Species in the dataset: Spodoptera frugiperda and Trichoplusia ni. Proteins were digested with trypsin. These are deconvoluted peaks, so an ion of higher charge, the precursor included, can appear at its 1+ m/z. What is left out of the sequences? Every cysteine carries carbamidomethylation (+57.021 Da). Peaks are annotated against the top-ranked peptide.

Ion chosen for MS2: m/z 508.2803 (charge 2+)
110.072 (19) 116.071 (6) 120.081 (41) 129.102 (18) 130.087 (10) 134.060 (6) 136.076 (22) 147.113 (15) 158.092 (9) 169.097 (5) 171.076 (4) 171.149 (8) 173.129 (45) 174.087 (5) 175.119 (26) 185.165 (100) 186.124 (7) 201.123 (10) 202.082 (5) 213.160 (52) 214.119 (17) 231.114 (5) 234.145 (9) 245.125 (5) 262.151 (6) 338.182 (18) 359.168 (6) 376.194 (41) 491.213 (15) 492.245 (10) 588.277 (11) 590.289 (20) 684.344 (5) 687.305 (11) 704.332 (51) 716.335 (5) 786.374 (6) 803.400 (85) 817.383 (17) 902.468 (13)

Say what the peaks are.
185.165 = a2+ | 803.400 = y7+ | 213.160 = b2+ | 704.332 = y6+ | 376.194 = y3+ | 175.119 = y1+ | 590.289 = y5+ | 214.119 = internal VN | 902.468 = y8+ | 687.305 = y6-NH3+ | 158.092 = y1-NH3+ | 186.124 = internal VN-CO | 262.151 = y2+ | 786.374 = y7-NH3+ | 359.168 = y3-NH3+ | 174.087 = internal NS-CO | 202.082 = internal NS | 245.125 = y2-NH3+

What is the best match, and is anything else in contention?
IVVNVDNSR
Confidence: secure

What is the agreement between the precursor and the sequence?
The m/z calculates to 508.2802, so the error is +0.2 ppm.

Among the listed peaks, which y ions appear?
y1, y2, y3, y5, y6, y7 and y8.

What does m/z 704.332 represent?
The peak at m/z 704.332 comes from y6+, that is, the last 6 residues (NVDNSR), charge 1+.